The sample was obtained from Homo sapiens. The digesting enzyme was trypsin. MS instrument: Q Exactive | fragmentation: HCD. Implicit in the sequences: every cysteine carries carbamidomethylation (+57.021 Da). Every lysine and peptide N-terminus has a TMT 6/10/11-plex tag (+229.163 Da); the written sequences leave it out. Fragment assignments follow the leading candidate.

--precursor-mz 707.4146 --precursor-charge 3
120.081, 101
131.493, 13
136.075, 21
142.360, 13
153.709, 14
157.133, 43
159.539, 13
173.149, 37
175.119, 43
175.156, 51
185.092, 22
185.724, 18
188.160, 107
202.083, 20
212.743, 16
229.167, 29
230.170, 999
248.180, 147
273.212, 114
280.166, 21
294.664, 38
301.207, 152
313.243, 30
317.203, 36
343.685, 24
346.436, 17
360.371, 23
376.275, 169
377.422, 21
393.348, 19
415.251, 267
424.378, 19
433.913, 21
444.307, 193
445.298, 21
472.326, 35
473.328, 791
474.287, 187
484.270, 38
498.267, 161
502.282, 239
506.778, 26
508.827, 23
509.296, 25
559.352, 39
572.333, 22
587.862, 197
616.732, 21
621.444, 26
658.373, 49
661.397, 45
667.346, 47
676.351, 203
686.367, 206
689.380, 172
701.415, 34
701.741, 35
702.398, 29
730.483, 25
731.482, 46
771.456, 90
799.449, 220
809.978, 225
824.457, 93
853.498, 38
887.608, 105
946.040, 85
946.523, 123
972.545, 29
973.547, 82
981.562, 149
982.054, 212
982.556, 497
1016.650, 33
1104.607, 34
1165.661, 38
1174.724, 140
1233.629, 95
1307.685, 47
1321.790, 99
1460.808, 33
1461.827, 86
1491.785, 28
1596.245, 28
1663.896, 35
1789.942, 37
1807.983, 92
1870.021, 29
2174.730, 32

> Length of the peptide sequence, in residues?
14 residues in total.

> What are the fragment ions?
{"y1": 376.275, "y2": 473.328, "y4": 887.608, "y4 2+": 444.307, "y5": 1016.650, "y5 2+": 508.827, "y6 2+": 559.352, "y7": 1174.724, "y7 2+": 587.862, "y8": 1321.790, "y8 2+": 661.397, "y11 2+": 809.978, "y12 2+": 853.498, "b1": 301.207, "b2": 415.251, "b3": 502.282, "b5": 686.367, "b6": 799.449, "b7": 946.523, "b10": 1233.629, "b12 2+": 824.457, "b3-H2O": 484.270, "a1": 273.212, "a3": 474.287, "a5": 658.373, "a6": 771.456, "precursor-H2O 3+": 701.415, "precursor-NH3 3+": 701.741, "SP internal": 185.092, "NS internal": 202.083, "immonium F": 120.081, "cleaved tag": 230.170}

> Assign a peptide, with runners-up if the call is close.
ANSPSLFGTEGKPK (almost certain, 99%)